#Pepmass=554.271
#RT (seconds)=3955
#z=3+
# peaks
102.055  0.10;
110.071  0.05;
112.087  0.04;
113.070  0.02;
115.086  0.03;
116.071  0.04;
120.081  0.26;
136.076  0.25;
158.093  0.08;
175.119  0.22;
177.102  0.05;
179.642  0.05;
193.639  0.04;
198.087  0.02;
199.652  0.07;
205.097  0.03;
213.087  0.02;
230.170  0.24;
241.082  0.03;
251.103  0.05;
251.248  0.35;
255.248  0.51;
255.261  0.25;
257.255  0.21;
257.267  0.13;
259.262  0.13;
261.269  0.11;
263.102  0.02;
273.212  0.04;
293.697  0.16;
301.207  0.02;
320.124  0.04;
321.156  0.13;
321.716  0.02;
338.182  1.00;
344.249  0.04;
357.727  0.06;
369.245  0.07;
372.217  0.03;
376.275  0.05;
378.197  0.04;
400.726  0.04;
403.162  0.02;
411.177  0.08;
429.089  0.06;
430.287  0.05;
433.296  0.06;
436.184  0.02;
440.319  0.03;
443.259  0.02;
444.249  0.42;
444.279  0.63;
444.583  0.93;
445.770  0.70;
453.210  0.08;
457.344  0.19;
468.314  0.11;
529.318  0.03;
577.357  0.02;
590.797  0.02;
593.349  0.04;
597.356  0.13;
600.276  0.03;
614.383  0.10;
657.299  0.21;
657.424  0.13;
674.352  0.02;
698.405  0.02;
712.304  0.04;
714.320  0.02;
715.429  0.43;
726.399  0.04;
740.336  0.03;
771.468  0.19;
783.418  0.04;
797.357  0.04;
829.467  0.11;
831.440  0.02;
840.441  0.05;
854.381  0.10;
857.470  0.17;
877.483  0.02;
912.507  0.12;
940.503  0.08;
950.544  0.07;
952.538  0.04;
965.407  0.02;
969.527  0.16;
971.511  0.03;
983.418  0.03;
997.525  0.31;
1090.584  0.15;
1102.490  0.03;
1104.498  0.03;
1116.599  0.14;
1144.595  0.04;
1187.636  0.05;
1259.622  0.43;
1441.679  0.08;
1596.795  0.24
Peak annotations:
| m/z | ion |
|---|---|
| 175.12 | y1 +R |
| 338.18 | y2 +Y |
| 453.21 | y3 +D |
| 600.28 | y4 +F |
| 657.30 | y5 +G |
| 193.64 | b1 2+ +(tmt)-R |
| 614.38 | b3 +VE |
| 372.22 | b4 2+ +E |
| 400.73 | b5 2+ +G |
| 857.47 | b6 +G |
| 158.09 | y1-NH3 |
| 321.16 | y2-NH3 |
| 436.18 | y3-NH3 |
| 740.34 | y6-CH4SO |
| 797.36 | y7-CH4SO |
| 854.38 | y8-CH4SO |
| 983.42 | y9-CH4SO |
| 468.31 | b2-NH3 |
| 597.36 | b3-NH3 |
| 726.40 | b4-NH3 |
| 783.42 | b5-NH3 |
| 840.44 | b6-NH3 |
| 940.50 | b7-CH4SO |
| 997.53 | b8-CH4SO |
| 1144.60 | b9-CH4SO |
| 1259.62 | b10-CH4SO |
| 457.34 | a2 |
| 829.47 | a6 |
| 320.12 | internal GFD |
| 102.06 | Imm-E |
| 112.09 | Imm-R-NH3 |
| 120.08 | Imm-F |
| 136.08 | Imm-Y |
| 230.17 | cleaved tag |
Putative peptide: (tmt)-RVEEGGM(ox)GFDYR [very high, 99%]
PTMs: a TMT 6/10/11-plex tag on the N-terminus and oxidation on M7; Calculated monoisotopic mass: 1659.7878 Da; Matched intensity: 38%; Bond coverage: 10 of 11; Neutral mass: 1659.791 Da

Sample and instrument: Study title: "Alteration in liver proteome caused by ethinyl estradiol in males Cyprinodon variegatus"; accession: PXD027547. Species sampled: Cyprinodon variegatus. Protease: trypsin. Instrument: LTQ Orbitrap Elite.